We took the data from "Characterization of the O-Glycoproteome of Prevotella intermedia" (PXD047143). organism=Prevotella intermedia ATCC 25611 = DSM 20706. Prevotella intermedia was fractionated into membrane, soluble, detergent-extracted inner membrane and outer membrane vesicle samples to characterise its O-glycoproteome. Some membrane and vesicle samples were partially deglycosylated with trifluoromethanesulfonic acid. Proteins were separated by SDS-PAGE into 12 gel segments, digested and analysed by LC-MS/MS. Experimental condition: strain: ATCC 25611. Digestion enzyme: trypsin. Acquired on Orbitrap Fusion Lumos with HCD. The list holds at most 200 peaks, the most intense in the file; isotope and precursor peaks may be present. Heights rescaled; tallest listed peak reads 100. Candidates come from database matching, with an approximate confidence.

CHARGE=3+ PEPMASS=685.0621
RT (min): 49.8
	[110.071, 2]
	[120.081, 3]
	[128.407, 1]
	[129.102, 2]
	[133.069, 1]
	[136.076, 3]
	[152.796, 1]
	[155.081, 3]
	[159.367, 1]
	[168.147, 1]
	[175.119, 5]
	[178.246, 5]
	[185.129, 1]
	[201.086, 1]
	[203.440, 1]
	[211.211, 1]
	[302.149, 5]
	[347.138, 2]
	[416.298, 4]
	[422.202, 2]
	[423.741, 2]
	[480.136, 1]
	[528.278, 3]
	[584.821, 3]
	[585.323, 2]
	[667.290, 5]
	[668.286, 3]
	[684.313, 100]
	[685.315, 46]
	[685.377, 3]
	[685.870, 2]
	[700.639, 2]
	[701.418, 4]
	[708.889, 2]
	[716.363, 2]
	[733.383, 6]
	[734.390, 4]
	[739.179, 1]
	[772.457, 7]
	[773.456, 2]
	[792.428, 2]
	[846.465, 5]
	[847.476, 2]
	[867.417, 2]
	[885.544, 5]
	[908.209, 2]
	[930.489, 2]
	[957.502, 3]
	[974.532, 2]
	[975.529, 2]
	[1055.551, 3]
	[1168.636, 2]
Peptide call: KFHVETIAELLAIQAELK, tentative
Assignments:
ion	m/z
imm(H)	110.071
imm(F)	120.081
y1-H2O	129.102
b9²⁺	528.278
b10²⁺	584.821
b10²⁺ isotope	585.323
y6	701.418
y7	772.457
y7 isotope	773.456
y8	885.544
b9	1055.551
b10	1168.636